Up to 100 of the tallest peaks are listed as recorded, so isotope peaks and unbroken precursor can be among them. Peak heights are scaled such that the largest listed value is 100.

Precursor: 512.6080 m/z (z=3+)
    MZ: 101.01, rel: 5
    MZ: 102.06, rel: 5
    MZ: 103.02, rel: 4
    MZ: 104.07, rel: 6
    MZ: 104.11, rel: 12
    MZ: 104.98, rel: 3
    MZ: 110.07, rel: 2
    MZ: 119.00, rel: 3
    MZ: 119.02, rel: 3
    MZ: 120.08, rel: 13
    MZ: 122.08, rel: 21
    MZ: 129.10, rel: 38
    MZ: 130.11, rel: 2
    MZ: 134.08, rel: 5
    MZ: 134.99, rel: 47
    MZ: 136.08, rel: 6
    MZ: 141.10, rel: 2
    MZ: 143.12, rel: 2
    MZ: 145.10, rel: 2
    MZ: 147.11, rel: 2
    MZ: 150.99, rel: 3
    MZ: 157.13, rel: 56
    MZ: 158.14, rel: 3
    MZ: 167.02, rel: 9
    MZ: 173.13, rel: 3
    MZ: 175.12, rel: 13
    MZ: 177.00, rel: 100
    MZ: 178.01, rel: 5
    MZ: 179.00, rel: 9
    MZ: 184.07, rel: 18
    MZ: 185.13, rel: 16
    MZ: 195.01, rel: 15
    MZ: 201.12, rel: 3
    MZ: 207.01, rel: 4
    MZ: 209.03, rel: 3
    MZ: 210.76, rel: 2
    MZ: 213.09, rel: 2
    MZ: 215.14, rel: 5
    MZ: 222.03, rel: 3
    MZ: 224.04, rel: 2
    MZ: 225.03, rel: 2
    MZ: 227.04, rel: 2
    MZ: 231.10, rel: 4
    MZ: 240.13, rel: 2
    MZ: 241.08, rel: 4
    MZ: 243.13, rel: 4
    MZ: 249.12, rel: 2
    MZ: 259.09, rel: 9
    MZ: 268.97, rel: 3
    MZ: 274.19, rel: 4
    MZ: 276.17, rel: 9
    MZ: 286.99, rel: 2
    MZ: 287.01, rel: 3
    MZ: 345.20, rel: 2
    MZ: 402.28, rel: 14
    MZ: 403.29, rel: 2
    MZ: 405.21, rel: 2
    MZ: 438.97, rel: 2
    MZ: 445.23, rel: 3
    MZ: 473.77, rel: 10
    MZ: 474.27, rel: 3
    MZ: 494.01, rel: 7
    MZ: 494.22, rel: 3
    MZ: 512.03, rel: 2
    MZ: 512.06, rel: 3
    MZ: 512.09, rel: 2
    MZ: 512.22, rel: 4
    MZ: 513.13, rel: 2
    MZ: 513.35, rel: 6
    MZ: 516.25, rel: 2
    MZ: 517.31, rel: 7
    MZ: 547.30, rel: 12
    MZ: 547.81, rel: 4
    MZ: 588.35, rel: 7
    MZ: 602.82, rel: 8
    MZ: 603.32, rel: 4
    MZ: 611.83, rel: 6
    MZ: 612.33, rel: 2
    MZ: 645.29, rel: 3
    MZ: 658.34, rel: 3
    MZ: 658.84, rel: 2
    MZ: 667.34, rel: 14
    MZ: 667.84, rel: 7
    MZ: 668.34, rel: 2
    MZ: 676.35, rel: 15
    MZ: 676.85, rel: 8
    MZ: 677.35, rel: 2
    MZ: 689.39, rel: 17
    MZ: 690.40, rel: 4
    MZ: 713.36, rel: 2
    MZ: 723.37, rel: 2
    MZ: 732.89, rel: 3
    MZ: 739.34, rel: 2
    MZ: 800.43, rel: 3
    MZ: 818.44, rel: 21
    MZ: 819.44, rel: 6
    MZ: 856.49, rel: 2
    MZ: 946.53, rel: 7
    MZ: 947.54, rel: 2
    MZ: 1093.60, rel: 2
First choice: ALEEFKETADKVR
Estimated confidence: confident
Molecular formula: C67H110N18O23; Monoisotopic mass: 1534.7991 Da; Matched intensity: 41%; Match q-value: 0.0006; Order not shown by the fragments: none
Annotated peaks: y1 at 175.12; y2 at 274.19; y3 at 402.28; y4 at 517.31; y5 at 588.35; y6 at 689.39; y6^2 at 345.20; y7 at 818.44; y8 at 946.53; y8^2 at 473.77; y9 at 1093.60; y9^2 at 547.30; y10^2 at 611.83; y11^2 at 676.35; y12^2 at 732.89; b2 at 185.13; y7-H2O at 800.43; y10-H2O^2 at 602.82; y11-H2O^2 at 667.34; a2 at 157.13; int(EFK) at 405.21; immonium E at 102.06; immonium F at 120.08; a2+i at 158.14; y3+i at 403.29; y8^2+i at 474.27; y9^2+i at 547.81; y10-H2O^2+i at 603.32; y10^2+i at 612.33; y11-H2O^2+i at 667.84; y11-H2O^2+2i at 668.34; y11^2+i at 676.85; y11^2+2i at 677.35; y6+i at 690.40; y7+i at 819.44; y8+i at 947.54

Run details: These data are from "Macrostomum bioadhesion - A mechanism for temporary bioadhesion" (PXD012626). In terms of species, the sample is from Macrostomum lignano. Conditions of this sample: strain: DV1. Protein cleavage by trypsin. How were the spectra acquired? On Q Exactive, using HCD.